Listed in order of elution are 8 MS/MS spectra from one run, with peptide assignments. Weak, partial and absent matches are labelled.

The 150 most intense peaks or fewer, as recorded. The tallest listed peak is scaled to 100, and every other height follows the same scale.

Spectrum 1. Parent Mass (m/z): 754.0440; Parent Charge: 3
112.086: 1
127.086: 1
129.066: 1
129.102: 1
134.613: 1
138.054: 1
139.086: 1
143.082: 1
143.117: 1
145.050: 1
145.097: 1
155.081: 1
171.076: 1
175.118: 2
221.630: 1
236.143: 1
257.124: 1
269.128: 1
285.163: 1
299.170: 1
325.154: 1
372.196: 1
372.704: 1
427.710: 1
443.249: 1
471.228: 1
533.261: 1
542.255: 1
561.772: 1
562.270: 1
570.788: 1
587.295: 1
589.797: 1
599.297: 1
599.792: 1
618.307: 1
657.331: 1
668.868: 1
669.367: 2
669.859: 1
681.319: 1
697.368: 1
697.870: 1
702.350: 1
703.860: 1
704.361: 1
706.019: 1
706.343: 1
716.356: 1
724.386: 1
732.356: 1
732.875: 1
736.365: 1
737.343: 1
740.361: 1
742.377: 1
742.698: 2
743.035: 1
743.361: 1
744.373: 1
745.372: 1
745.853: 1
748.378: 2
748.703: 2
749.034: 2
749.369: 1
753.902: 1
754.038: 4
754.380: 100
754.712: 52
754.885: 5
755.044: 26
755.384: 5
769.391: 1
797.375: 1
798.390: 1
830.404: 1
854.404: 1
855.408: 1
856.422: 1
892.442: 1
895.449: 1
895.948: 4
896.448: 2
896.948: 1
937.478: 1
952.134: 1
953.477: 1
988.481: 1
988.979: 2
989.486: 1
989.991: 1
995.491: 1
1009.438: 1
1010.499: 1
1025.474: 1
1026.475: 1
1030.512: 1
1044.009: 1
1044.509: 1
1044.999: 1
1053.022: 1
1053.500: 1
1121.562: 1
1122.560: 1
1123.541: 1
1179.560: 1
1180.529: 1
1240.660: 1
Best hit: GARGEP[Oxidation]GGVGPIGPP[Oxidation]GERGAP[Oxidation]GNR (prob. 40%); something else (prob. 60%)
Observed mass: 2259.110 Da
Peak identities: imm(R-NH3) 112.086, b2 129.066, y1 175.118, y5-NH3 2+ 257.124, b3 285.163, b4-NH3 325.154, y7 2+ 372.196, b10 2+ 427.710, b5 471.228, y11-NH3 2+ 561.772, y11-NH3 2+ iso1 562.270, y6 587.295, y12-H2O 2+ 589.797, b15-H2O 2+ 657.331, y14 2+ 703.860, y14 2+ iso1 704.361, y15 2+ 732.356, precursor-NH3 3+ 748.378, precursor 3+ 754.038, a9 769.391, b9 797.375, y18-NH3 2+ 830.404, b10 854.404, b10 iso1 855.408, b20-H2O 2+ 892.442, y19 2+ 895.449, y21 2+ 988.481, y10-NH3 1025.474, y10-NH3 iso1 1026.475, b13 1121.562, y12-NH3 1179.560

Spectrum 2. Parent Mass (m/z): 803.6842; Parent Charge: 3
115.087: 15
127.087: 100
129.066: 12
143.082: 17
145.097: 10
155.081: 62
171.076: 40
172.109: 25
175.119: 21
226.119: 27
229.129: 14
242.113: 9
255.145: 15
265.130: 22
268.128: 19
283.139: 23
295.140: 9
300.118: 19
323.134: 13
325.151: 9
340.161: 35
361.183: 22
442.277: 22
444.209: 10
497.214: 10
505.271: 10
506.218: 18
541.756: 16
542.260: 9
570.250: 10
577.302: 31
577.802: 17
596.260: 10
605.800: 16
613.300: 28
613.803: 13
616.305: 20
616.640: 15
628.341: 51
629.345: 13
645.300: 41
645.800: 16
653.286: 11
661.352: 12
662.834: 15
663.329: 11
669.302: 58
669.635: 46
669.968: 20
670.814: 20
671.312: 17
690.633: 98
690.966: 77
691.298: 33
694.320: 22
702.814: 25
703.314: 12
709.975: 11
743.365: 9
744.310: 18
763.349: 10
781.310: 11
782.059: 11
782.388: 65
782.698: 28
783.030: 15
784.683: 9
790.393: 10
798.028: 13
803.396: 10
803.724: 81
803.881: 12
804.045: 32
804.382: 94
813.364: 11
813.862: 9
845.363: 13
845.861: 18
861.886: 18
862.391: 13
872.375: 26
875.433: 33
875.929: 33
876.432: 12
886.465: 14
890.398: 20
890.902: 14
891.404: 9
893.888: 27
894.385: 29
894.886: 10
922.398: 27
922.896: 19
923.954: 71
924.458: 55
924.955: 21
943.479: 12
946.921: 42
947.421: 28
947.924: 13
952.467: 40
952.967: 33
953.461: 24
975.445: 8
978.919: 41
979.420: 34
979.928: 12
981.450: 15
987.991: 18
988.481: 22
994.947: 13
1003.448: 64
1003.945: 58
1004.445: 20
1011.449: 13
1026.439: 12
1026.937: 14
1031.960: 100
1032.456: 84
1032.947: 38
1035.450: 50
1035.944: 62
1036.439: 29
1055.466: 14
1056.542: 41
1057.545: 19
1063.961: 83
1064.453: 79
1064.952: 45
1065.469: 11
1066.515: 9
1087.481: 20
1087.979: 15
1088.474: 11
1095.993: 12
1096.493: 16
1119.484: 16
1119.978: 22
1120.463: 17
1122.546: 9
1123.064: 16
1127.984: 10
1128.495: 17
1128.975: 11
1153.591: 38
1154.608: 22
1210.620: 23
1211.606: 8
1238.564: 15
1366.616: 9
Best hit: GPQGP[Oxidation]P[Oxidation]GPP[Oxidation]GDDGM[Oxidation]RGEDGEIGPR (prob. 75%); something else (prob. 25%)
Observed mass: 2408.031 Da
Peak identities: a2 127.087, b2 155.081, y1 175.119, a3 255.145, b3-H2O 265.130, int. P[Oxidation]GP 268.128, b3 283.139, b4-NH3 323.134, int. GPP[Oxidation]G 325.151, b4 340.161, y4 442.277, y12-CH4SO 2+ 613.300, y12-CH4SO 2+ iso1 613.803, y6 628.341, y6 iso1 629.345, y12 2+ 645.300, y12 2+ iso1 645.800, y13-CH4SO 2+ 670.814, y13-CH4SO 2+ iso1 671.312, y13 2+ 702.814, y13 2+ iso1 703.314, y7 743.365, y16-CH4SO 2+ 813.364, y16-CH4SO 2+ iso1 813.862, y16 2+ 845.363, y16 2+ iso1 845.861, y17-CH4SO 2+ 861.886, y17-CH4SO 2+ iso1 862.391, b10 890.398, b10 iso1 891.404, y17 2+ 893.888, y17 2+ iso1 894.385, y17 2+ iso2 894.886, y18 2+ 922.398, y18 2+ iso1 922.896, y19-CH4SO 2+ 946.921, y19-CH4SO 2+ iso1 947.421, y19-CH4SO 2+ iso2 947.924, y19 2+ 978.919, y19 2+ iso1 979.420, y19 2+ iso2 979.928, y20-CH4SO 2+ 1003.448, y20-CH4SO 2+ iso1 1003.945, y20-CH4SO 2+ iso2 1004.445, y20-H2O 2+ 1026.439, y20-H2O 2+ iso1 1026.937, y21-CH4SO 2+ 1031.960, y21-CH4SO 2+ iso1 1032.456, y20 2+ 1035.450, y20 2+ iso1 1035.944, y20 2+ iso2 1036.439, y21 2+ 1063.961, y22-CH4SO 2+ 1095.993, y22-CH4SO 2+ iso1 1096.493, y22-NH3 2+ 1119.484, y22-NH3 2+ iso1 1119.978, b12 1120.463, y22 2+ 1127.984, y22 2+ iso1 1128.495

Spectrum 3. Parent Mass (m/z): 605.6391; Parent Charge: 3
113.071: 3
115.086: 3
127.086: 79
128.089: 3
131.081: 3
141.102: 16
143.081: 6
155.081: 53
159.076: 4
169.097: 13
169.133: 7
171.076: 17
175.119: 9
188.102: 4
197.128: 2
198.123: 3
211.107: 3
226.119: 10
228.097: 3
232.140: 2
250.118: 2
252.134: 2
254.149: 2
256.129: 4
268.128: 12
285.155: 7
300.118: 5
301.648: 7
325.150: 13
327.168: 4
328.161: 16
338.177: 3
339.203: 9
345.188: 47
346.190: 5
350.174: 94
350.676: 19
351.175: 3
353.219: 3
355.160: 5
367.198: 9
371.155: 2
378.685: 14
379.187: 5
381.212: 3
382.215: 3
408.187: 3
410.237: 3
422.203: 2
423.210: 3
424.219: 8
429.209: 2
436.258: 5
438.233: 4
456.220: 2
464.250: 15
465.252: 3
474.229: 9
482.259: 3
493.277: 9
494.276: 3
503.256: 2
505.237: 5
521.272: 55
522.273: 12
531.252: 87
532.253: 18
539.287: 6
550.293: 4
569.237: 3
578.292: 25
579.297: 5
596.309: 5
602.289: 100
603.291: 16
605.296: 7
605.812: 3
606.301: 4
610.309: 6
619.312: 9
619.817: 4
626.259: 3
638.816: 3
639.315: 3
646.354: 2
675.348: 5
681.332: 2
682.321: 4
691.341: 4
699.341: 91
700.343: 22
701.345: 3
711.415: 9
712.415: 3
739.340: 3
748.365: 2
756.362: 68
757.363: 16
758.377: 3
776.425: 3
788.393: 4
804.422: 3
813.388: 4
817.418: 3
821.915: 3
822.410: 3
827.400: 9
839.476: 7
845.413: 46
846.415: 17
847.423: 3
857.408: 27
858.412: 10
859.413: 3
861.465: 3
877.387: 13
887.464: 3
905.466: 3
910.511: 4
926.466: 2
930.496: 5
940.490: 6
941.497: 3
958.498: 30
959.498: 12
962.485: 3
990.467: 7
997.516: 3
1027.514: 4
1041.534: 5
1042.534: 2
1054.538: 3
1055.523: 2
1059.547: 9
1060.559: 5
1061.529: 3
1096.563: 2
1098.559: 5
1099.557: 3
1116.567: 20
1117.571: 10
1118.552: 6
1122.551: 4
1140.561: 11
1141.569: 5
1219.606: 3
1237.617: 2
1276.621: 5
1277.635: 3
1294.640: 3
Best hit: GPP[Oxidation]GPVGPP[Oxidation]GLTGPAGEP[Oxidation]GR (prob. 65%); GP[Oxidation]PGPVGPP[Oxidation]GLTGPAGEP[Oxidation]GR (prob. 10%); something else (prob. 25%)
The doubt is over which residue is modified.
Observed mass: 1813.895 Da
Peak identities for the first candidate: a2 127.086, a2 iso1 128.089, int. TG-CO 131.081, int. PA-CO 141.102, int. P[Oxidation]G-CO 143.081, b2 155.081, int. TG 159.076, int. PA 169.097, int. PV-CO 169.133, int. P[Oxidation]G 171.076, y1 175.119, int. PV 197.128, int. PP[Oxidation] 211.107, int. GPA 226.119, y2 232.140, b3-H2O 250.118, int. GPV 254.149, int. TGP 256.129, b3 268.128, int. GEP[Oxidation] 300.118, y6 2+ 301.648, b4 325.150, int. TGPA 327.168, y3-NH3 328.161, y3 345.188, y3 iso1 346.190, y7 2+ 350.174, y7 2+ iso1 350.676, y7 2+ iso2 351.175, int. PAGE 355.160, int. P[Oxidation]GPV 367.198, int. AGEP[Oxidation] 371.155, y8 2+ 378.685, y8 2+ iso1 379.187, int. PP[Oxidation]GL 381.212, b5 422.203, int. P[Oxidation]GPVG 424.219, y9 2+ 429.209, y4-H2O 456.220, int. PP[Oxidation]GPV 464.250, int. PP[Oxidation]GPV iso1 465.252, y4 474.229, int. PP[Oxidation]GLT 482.259, a6 493.277, a6 iso1 494.276, b6-H2O 503.256, b6 521.272, b6 iso1 522.273, y5 531.252, y5 iso1 532.253, b7 578.292, b7 iso1 579.297, y6 602.289, y6 iso1 603.291, y13-H2O 2+ 610.309, y13 2+ 619.312, y13 2+ iso1 619.817, y14-H2O 2+ 638.816, y14-NH3 2+ 639.315, b8 675.348, y7-H2O 681.332, y7-NH3 682.321, y7 699.341, y7 iso1 700.343, y7 iso2 701.345, y8-NH3 739.340, y8 756.362, y8 iso1 757.363, b9 788.393, a10 817.418, y18-H2O 2+ 821.915, y18-H2O 2+ iso1 822.410, b10-H2O 827.400, b10 845.413, b10 iso1 846.415, b10 iso2 847.423, y9 857.408, y9 iso1 858.412, y9 iso2 859.413, b11-H2O 940.490, b11-H2O iso1 941.497, b11 958.498, b11 iso1 959.498, y11 1027.514, b12-H2O 1041.534, b12-H2O iso1 1042.534, b12 1059.547, b12 iso1 1060.559, b13-H2O 1098.559, b13-H2O iso1 1099.557, b13 1116.567, b13 iso1 1117.571, y12-H2O 1122.551, y12 1140.561, y12 iso1 1141.569, y13-H2O 1219.606, y13 1237.617, y14-H2O 1276.621, y14-H2O iso1 1277.635, y14 1294.640

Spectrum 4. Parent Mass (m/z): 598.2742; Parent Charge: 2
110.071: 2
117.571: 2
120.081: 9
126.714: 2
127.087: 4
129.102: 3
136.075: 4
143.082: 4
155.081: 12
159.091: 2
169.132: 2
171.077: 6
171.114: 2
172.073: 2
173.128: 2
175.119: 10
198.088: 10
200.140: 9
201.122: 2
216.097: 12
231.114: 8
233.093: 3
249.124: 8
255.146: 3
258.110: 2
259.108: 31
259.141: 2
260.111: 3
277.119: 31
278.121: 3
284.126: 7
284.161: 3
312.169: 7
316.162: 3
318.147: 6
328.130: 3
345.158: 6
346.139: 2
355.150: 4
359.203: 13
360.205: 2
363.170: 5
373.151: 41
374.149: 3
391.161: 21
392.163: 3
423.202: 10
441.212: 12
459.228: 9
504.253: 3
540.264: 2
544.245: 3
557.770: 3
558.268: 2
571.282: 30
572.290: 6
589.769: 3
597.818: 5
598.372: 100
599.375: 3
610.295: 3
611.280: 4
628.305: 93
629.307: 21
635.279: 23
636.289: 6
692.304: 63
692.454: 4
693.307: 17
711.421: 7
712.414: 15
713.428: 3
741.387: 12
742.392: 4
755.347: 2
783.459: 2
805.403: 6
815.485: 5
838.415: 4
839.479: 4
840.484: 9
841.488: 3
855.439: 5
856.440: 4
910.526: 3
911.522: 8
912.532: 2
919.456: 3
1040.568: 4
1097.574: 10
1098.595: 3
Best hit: [Formyl]-FTNIGPDTM[Oxidation]R (prob. 85%); something else (prob. 15%)
Modifications: formylation on the N-terminus and oxidation on M9 | Monoisotopic mass: 1194.5339 Da | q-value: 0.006 | From protein: Fibronectin (FN1, P02751) | Observed mass: 1194.534 Da
Peak identities: imm(F) 120.081, int. GP-CO 127.087, int. GP 155.081, int. IG 171.114, y1 175.119, int. TN-H2O 198.088, int. TN 216.097, a2 249.124, b2-H2O 259.108, b2-H2O iso1 260.111, b2 277.119, b2 iso1 278.121, y5 2+ 318.147, y3-CH4SO 359.203, y3-CH4SO iso1 360.205, a3 363.170, b3-H2O 373.151, b3 391.161, b3 iso1 392.163, y3 423.202, b4 504.253, b5-NH3 544.245, y5-CH4SO 571.282, y5-CH4SO iso1 572.290, precursor-NH3 2+ 589.769, y6-CH4SO 628.305, y6-CH4SO iso1 629.307, y5 635.279, y6 692.304, y6 iso1 693.307, y7-CH4SO 741.387, y7-CH4SO iso1 742.392, b7-H2O 755.347

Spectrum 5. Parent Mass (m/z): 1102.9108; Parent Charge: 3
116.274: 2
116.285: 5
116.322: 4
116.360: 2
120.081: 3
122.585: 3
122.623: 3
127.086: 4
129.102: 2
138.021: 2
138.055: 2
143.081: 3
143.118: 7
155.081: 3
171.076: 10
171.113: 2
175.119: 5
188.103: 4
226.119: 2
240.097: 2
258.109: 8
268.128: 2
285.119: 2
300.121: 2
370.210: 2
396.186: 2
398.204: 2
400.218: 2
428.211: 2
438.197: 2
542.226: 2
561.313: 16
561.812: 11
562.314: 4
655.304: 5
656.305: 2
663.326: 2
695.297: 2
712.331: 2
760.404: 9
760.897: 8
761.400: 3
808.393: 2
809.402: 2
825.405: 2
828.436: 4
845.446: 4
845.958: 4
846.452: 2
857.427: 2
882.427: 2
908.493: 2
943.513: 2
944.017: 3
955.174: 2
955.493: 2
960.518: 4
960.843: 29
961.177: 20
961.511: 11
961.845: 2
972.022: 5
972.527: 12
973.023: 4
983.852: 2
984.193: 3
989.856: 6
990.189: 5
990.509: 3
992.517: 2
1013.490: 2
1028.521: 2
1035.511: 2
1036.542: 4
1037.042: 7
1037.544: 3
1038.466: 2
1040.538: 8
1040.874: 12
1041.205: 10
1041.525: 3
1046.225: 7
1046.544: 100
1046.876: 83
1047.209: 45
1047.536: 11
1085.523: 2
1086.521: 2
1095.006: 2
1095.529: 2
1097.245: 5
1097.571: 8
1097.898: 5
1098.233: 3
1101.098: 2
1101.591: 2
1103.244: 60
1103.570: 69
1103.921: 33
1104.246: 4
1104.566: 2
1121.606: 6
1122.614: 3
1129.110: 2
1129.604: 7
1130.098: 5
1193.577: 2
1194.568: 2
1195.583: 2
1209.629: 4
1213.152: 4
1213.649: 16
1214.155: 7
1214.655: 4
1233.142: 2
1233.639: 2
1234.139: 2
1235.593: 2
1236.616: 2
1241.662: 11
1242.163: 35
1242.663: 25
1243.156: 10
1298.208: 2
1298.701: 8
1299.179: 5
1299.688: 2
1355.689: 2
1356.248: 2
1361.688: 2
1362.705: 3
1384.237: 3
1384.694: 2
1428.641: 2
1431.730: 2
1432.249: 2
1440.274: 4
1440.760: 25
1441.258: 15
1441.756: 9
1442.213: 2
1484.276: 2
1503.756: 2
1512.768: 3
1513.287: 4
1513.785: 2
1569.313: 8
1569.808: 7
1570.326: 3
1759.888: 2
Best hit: GLP[Oxidation]GSP[Oxidation]GNIGPAGKEGPVGLP[Oxidation]GIDGRP[Oxidation]GPIGPAGAR (prob. 35%); something else (prob. 65%)
Observed mass: 3305.711 Da
Peak identities: a2 143.118, b2 171.113, y1 175.119, int. GPA 226.119, int. P[Oxidation]GS-H2O 240.097, int. P[Oxidation]GS 258.109, int. P[Oxidation]GP 268.128, int. P[Oxidation]GN 285.119, int. P[Oxidation]GNI 398.204, a5 400.218, b5 428.211, y12 2+ 561.313, y12 2+ iso1 561.812, y12 2+ iso2 562.314, b8-NH3 695.297, b8 712.331, y16 2+ 760.404, b9-NH3 808.393, b18 2+ 809.402, b9 825.405, y18 2+ 845.446, b10 882.427, y10 908.493, y20 2+ 943.513, y20 2+ iso1 944.017, y21 2+ 972.022, y22 2+ 1036.542, y22 2+ iso1 1037.042, y22 2+ iso2 1037.544, precursor-NH3 3+ 1097.245, precursor-NH3 3+ iso1 1097.571, precursor-NH3 3+ iso2 1097.898, precursor-NH3 3+ iso3 1098.233, y12 1121.606, y12 iso1 1122.614, y24 2+ 1129.110, y26 2+ 1213.152, y27-NH3 2+ 1233.142, y27-NH3 2+ iso1 1233.639, y27-NH3 2+ iso2 1234.139, y27 2+ 1241.662, y28 2+ 1298.208, y31-NH3 2+ 1431.730, y31 2+ 1440.274, y33-NH3 2+ 1503.756

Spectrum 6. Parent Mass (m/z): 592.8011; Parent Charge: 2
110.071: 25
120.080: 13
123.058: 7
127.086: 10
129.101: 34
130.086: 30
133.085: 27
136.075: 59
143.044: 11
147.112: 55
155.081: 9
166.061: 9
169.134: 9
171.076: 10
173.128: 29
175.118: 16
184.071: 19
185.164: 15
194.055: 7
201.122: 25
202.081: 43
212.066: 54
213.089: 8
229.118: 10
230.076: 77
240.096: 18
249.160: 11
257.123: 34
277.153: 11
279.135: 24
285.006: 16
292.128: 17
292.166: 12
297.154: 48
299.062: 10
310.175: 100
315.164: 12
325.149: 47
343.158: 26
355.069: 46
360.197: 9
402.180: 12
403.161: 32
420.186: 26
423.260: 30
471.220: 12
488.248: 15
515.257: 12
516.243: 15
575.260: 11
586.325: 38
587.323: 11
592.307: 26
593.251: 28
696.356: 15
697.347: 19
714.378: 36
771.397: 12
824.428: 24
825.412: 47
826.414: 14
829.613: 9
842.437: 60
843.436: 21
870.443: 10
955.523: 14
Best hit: [Formyl]-GGSIQQYIYK (prob. 90%)
Modifications: formylation on the N-terminus | Monoisotopic mass: 1183.5873 Da | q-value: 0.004 | From protein: Proteoglycan 4 (PRG4, Q92954) | Observed mass: 1183.588 Da
Peak identities: y1-H2O 129.101, y1-NH3 130.086, imm(Y) 136.075, b2 143.044, y1 147.112, int. SI-CO 173.128, int. SI 201.122, a3 202.081, b3-H2O 212.066, b3 230.076, int. YI-CO 249.160, int. QQ 257.123, int. YI 277.153, int. QY 292.128, y2-H2O 292.166, y2 310.175, a4 315.164, b4-H2O 325.149, b4 343.158, int. QQY 420.186, y3 423.260, b5 471.220, y4 586.325, y5-NH3 697.347, y5 714.378, y6-NH3 825.412, y6-NH3 iso1 826.414, y6 842.437, y6 iso1 843.436, y7 955.523

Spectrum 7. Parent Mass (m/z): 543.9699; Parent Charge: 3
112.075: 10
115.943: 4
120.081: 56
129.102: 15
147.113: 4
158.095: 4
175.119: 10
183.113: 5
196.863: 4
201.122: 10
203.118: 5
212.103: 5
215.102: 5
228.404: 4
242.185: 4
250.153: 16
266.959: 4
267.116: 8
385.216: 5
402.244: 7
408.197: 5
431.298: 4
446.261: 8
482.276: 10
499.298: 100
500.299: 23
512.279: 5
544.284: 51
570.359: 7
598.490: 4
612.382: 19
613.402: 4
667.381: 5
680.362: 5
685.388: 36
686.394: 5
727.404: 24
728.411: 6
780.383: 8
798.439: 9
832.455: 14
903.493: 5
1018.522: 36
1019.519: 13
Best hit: KLTAK[Formyl]DFADIPNLR (prob. 90%)
Modifications: formylation on K5 | Monoisotopic mass: 1628.8886 Da | From protein: Mimecan (OGN, P20774) | Observed mass: 1628.888 Da
Peak identities: imm(F) 120.081, y1-NH3 158.095, y1 175.119, int. PN 212.103, b2 242.185, y4 2+ 250.153, y3-NH3 385.216, y3 402.244, y4-NH3 482.276, y4 499.298, y4 iso1 500.299, b5 570.359, y5 612.382, b6-H2O 667.381, b6 685.388, b6 iso1 686.394, y6 727.404, y6 iso1 728.411, y7 798.439, b7 832.455, b8 903.493, b9 1018.522, b9 iso1 1019.519

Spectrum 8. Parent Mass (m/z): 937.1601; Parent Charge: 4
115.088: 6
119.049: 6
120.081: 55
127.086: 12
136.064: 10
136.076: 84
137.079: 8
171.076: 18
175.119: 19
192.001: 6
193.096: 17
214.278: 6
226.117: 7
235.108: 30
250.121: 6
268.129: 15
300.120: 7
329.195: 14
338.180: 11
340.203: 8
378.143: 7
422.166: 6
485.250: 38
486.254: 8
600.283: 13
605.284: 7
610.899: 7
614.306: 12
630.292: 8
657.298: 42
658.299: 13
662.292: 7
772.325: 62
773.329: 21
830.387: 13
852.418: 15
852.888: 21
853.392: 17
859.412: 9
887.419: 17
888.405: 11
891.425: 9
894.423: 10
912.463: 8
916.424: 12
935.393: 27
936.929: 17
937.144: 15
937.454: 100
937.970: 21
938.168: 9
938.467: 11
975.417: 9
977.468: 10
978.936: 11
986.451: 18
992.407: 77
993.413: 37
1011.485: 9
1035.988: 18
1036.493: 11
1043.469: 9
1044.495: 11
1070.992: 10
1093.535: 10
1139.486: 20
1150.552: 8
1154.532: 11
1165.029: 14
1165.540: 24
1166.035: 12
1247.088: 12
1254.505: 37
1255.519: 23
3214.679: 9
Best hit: GPQGHQGPAGP[Oxidation]PGPP[Oxidation]GP[Oxidation]P[Oxidation]GP[Oxidation]PGVSGGGYDFGYDGDFYR (prob. 15%); GPQGHQGPAGP[Oxidation]PGP[Oxidation]P[Oxidation]GP[Oxidation]PGPP[Oxidation]GVSGGGYDFGYDGDFYR (prob. 15%); GPQGHQGPAGPP[Oxidation]GP[Oxidation]P[Oxidation]GP[Oxidation]PGP[Oxidation]PGVSGGGYDFGYDGDFYR (prob. 15%); GPQGHQGPAGP[Oxidation]PGP[Oxidation]P[Oxidation]GPP[Oxidation]GP[Oxidation]PGVSGGGYDFGYDGDFYR (prob. 15%); something else (prob. 40%)
The doubt is over which residue is modified.
Observed mass: 3744.611 Da
Peak identities for the first candidate: imm(F) 120.081, a2 127.086, imm(Y) 136.076, imm(Y) iso1 137.079, int. GP[Oxidation] 171.076, y1 175.119, int. PQ 226.117, int. GP[Oxidation]P 268.129, y2 338.180, y3 485.250, y3 iso1 486.254, y4 600.283, b6 605.284, y5 657.298, y5 iso1 658.299, b7 662.292, y6 772.325, y6 iso1 773.329, b9 830.387, b19 2+ 852.888, b19 2+ iso1 853.392, a10 859.412, b10 887.419, y7 935.393, b22 2+ 986.451, y8 992.407, y8 iso1 993.413, b23 2+ 1035.988, b23 2+ iso1 1036.493, b24-NH3 2+ 1070.992, y9 1139.486, b13 1154.532, b27 2+ 1165.029, b27 2+ iso1 1165.540, b27 2+ iso2 1166.035, y10 1254.505

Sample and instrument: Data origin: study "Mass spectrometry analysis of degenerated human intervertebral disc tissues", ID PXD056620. This one is from Homo sapiens. Degenerated human intervertebral disc tissues from patients undergoing surgery for low back pain were graded histologically as mild or severe degeneration. Label-free proteomics compared protein abundance between the two groups, with matched plasma also analysed. The sample: material: intervertebral disc; clinical group: degenerative disc disease. The sample was digested using trypsin. Instrument: Q Exactive HF, HCD.